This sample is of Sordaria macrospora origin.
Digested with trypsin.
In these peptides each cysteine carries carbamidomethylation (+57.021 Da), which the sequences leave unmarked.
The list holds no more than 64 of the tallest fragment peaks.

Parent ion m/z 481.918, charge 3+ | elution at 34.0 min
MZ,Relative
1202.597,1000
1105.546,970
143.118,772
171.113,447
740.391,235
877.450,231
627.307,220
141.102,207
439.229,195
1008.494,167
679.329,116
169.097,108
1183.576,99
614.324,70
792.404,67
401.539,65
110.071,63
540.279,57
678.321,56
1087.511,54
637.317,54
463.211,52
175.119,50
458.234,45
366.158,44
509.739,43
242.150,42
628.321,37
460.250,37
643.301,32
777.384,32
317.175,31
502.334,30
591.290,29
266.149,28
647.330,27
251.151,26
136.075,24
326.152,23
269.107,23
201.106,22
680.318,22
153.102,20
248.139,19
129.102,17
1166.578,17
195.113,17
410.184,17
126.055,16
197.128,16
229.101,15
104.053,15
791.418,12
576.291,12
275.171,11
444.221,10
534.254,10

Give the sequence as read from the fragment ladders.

The precursor ion at m/z 481.918 carries charge 3+, so its neutral mass is 1442.732 Da.

y series, C-terminal residue first, counted from water plus a proton (19.018):
y1 175.119: +156.101 = R
y3 439.229: +264.110 = possibly T + Y (order not shown)
y4 540.279: +101.050 = T
y5 627.307: +87.028 = S
y6 740.391: +113.084 = L/I
y7 877.450: +137.059 = H
y8 1008.494: +131.044 = M
y9 1105.546: +97.052 = P
y10 1202.597: +97.051 = P
Final y -> MH+: 241.14 = possibly L/I + Q (order not shown)

b ladder from the N-terminus, baseline proton = 1.007:
b2 171.113: +170.106 = possibly A + V, or G + L/I (order not shown)
b3 242.150: +71.037 = A

That gives <gap 170.106>APPMHLST<gap 264.110>R; these steps do not settle the rest. Any L could be I.

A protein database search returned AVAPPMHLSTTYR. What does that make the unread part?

Gap 170.106 -> AV (170.106)
Gap 264.110 -> TY (264.111)
Whole peptide: calculated 1442.734 Da, measured 1442.732.

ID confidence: confident, 99%
Peak assignments:
- immonium M, 104.05
- immonium H, 110.07
- immonium Y, 136.08
- internal-AP-CO, 141.10
- a(2), 143.12
- b(2)-H2O, 153.10
- internal-AP, 169.10
- b(2), 171.11
- y(1), 175.12
- internal-PP, 195.11
- internal-PM-CO, 201.11
- internal-PM, 229.10
- b(3), 242.15
- internal-HL, 251.15
- internal-APP, 266.15
- internal-MH, 269.11
- internal-PPM, 326.15
- internal-PMH, 366.16
- y(10)³⁺, 401.54
- y(3), 439.23
- internal-PPMH, 463.21
- y(4), 540.28
- y(5), 627.31
- y(11)-H2O²⁺, 628.32
- y(11)²⁺, 637.32
- y(6), 740.39
- y(7), 877.45
- y(8), 1008.49
- y(9), 1105.55
- y(10), 1202.60